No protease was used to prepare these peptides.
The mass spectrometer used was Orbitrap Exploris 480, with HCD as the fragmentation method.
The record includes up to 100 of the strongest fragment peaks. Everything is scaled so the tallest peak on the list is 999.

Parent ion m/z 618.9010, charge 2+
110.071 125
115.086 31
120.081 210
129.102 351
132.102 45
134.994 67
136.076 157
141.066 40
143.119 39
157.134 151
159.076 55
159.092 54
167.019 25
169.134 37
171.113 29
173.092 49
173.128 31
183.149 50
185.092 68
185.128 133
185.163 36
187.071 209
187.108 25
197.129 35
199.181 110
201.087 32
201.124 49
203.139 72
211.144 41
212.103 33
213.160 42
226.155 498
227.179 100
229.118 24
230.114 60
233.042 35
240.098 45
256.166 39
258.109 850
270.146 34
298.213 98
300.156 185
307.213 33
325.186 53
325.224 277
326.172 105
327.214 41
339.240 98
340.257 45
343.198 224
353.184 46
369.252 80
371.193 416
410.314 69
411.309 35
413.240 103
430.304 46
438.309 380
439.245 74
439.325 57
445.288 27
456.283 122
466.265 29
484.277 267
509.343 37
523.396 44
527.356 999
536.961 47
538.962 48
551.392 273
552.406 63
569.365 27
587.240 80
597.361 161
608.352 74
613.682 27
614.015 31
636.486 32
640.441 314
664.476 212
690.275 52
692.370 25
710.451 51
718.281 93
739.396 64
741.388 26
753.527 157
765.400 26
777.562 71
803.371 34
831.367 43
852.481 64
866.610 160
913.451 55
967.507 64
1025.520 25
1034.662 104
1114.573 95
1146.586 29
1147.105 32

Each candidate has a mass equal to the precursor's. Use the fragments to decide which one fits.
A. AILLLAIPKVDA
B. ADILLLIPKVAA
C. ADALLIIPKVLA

ADALLIIPKVLA, candidate C. b and y ions matched: 2 for A, 3 for B and 13 for C.

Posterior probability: 99%
Assignments: 203.139 -> y2, 430.304 -> y4, 527.356 -> y5, 640.441 -> y6, 753.527 -> y7, 866.610 -> y8, 187.071 -> b2, 258.109 -> b3, 371.193 -> b4, 484.277 -> b5, 597.361 -> b6, 710.451 -> b7, 1034.662 -> b10, 185.128 -> y2-H2O, 240.098 -> b3-H2O, 353.184 -> b4-H2O, 466.265 -> b5-H2O, 159.076 -> a2, 230.114 -> a3, 343.198 -> a4, 456.283 -> a5, 569.365 -> a6, 298.213 -> internal-ALL, 300.156 -> internal-DAL, 325.224 -> internal-PKV, 339.240 -> internal-IPK, 340.257 -> internal-LLI, 413.240 -> internal-DALL, 438.309 -> internal-IPKV